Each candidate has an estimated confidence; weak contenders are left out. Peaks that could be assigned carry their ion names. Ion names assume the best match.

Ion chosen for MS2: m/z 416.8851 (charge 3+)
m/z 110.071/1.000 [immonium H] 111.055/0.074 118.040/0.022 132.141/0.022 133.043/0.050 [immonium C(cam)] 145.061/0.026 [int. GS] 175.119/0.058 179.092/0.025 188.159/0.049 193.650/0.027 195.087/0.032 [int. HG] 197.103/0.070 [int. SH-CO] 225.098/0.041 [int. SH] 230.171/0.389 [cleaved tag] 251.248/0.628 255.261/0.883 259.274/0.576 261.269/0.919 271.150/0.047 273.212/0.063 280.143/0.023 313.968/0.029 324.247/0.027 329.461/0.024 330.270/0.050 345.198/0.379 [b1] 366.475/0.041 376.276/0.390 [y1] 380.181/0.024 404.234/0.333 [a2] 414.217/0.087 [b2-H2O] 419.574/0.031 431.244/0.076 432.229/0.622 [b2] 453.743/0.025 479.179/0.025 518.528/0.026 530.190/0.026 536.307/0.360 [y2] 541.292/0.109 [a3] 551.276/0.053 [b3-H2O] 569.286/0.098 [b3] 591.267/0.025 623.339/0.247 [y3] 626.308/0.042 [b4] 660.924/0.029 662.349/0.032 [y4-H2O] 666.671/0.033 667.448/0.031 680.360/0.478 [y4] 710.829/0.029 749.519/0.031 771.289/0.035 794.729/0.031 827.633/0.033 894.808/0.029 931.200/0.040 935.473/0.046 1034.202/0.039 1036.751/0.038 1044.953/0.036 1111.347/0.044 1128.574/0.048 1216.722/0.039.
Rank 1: [+229.1629]-DSHGSC[+57.0215]K[+229.1629] - 0.99
Modified residues: a TMT 6/10/11-plex tag on the N-terminus, carbamidomethylation on C6 and a TMT 6/10/11-plex tag on K7
Formula: C45[13C]8H87N13[15N]2O17S
Share of listed intensity explained: 52%

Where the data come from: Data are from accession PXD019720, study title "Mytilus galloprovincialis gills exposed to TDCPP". In terms of species, the sample is from Mytilus galloprovincialis. Mediterranean mussels were exposed for 7 and 28 days to seawater (control), an acetone solvent control, or 10 µg/L of the flame retardant TDCPP, and their gill proteomes were compared. Gill protein pools from the six treatments were labelled with TMT 6-plex, with one pool per treatment in each of three multiplexed experiments. Each experiment was split into eight high-pH reversed-phase fractions. The sample: run type: fraction series; material: gills; mixed conditions: control, solvent control (acetone) and TDCPP 10 µg/L at 7 and 28 days; extract: high pH reversed-phase peptide fraction; fraction: fraction 5. The proteins were cleaved with trypsin. These spectra were measured on LTQ Orbitrap Elite.